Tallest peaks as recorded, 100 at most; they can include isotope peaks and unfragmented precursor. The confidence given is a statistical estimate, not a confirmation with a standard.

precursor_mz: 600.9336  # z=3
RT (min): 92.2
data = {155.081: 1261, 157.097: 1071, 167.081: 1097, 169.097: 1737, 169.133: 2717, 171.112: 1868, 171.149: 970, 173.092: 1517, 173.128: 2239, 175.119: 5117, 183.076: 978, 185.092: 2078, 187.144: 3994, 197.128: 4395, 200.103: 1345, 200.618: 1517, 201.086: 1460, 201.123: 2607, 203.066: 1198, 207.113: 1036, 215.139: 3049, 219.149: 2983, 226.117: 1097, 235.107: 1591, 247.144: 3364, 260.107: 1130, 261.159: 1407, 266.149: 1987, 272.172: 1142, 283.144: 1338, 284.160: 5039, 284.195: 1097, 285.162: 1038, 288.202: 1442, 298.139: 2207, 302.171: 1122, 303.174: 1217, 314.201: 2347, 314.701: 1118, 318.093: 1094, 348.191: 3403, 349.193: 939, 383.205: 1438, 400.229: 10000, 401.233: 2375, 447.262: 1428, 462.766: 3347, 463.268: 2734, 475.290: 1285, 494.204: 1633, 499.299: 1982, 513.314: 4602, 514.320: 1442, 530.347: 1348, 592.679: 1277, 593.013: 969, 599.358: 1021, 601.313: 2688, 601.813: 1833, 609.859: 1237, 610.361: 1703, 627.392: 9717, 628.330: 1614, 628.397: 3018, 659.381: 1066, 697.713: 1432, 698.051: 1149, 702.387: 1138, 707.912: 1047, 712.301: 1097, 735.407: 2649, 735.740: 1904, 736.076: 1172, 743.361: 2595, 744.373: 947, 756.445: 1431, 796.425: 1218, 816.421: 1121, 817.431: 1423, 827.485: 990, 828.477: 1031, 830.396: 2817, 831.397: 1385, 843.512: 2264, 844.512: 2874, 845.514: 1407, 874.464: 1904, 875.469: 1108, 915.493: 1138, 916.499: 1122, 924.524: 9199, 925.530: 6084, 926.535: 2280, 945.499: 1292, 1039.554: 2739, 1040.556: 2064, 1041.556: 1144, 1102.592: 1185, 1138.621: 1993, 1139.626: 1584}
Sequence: FSMQFGSDASDDLPQR 99%
Modifications: none; Formula: C76H113N21O28S; Protein: Transcriptional regulator, LuxR family (SPOA0038, Q5LLJ9); Protein positions: 143-158; Observed mass: 1799.779 Da
Fragment matches: y3 = 400.229, y1 = 175.119, y4 = 513.314, y7 = 830.396, y6 = 743.361, y3 isotope = 401.233, b4 = 494.204, y5 = 628.330, b2 = 235.107, y3++ = 200.618, y4 isotope = 514.320, y3-NH3 = 383.205, y7 isotope = 831.397, y2 = 303.174, a2 = 207.113

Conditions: The study covers Alteromonas macleodii and Ruegeria pomeroyi DSS-3. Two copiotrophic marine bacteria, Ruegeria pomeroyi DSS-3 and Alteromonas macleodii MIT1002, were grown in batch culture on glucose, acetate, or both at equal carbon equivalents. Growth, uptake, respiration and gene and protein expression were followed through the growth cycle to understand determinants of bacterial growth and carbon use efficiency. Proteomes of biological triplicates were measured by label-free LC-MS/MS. Recorded for this sample: strain: DSS-3; material: cells; medium: acetate. The protein sample was treated with trypsin for digestion. Which instrument? Orbitrap Fusion.